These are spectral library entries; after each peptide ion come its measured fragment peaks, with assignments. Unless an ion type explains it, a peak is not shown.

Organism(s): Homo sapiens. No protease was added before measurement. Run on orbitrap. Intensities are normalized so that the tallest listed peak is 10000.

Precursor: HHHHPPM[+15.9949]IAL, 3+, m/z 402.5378
• 890.383:10000 b7
• 86.097:7358 Imm-L/I
• 975.473:3542 a8
• 1003.468:2849 b8
• 132.102:2469 y1
• 110.072:2091 Imm-H
• 549.243:1547 b4
• 275.125:1289 b2
• 743.349:936 b6
• 826.385:903 b7-CH4SO
• 203.139:669 y2
Estimated probability: 0.99

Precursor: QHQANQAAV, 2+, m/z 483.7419
• 707.324:10000 b6
• 690.294:7881 b6-NH3
• 72.081:7337 Imm-V
• 761.333:5569 b7-NH3
• 579.262:3937 b5
• 778.356:3937 b7
• 189.124:3776 y2
• 118.087:2765 y1
• 110.072:2504 Imm-H
• 84.045:2040 Imm-Q-NH3
• 345.160:1841 b6-H2O++
• 380.678:1765 b7-H2O++
Estimated probability: 0.99

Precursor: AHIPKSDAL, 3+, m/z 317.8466
• 86.097:10000 Imm-L/I
• 132.102:4155 y1
• 209.103:1648 b2
• 322.187:1394 b3
• 110.072:659 Imm-H
• 84.081:621 Imm-K-NH3
• 375.201:569 b7++
Estimated probability: 0.95